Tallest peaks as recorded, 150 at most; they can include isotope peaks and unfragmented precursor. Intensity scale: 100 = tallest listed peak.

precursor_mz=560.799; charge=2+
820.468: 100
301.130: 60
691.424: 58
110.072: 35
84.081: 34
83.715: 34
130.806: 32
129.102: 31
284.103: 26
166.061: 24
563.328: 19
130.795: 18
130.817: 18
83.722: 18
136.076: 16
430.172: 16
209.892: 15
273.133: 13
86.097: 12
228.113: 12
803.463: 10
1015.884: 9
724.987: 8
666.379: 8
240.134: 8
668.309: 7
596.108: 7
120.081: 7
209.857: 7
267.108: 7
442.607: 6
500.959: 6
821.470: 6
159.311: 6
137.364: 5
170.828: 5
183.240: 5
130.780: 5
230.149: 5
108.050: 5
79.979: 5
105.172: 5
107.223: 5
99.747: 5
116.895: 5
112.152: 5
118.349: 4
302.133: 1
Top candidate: YHEKGRAFL [probable, 90%]
Mods: none
Intensity explained: 51%
Bonds covered: 3 of 8
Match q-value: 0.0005
Protein match: NEDD8 ultimate buster 1 (NUB1, Q9Y5A7)
Species: Homo sapiens
Precursor neutral mass: 1119.583 Da
Peak labels: imm(K-NH3) = 84.081, imm(L/I) = 86.097, imm(H) = 110.072, imm(F) = 120.081, imm(Y) = 136.076, HE internal = 267.108, a2 = 273.133, b2 = 301.130, b2 M+1 = 302.133, b3 = 430.172, y5 = 563.328, y6 = 691.424, y7 = 820.468, y7 M+1 = 821.470

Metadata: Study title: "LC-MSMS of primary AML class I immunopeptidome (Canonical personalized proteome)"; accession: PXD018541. Species: Homo sapiens. Sample conditions: material: leukemic blasts; clinical group: acute myeloid leukemia; extract: MHC class I peptides. These peptides were analyzed without prior protease digestion. Tandem mass spectra were obtained on Q Exactive HF.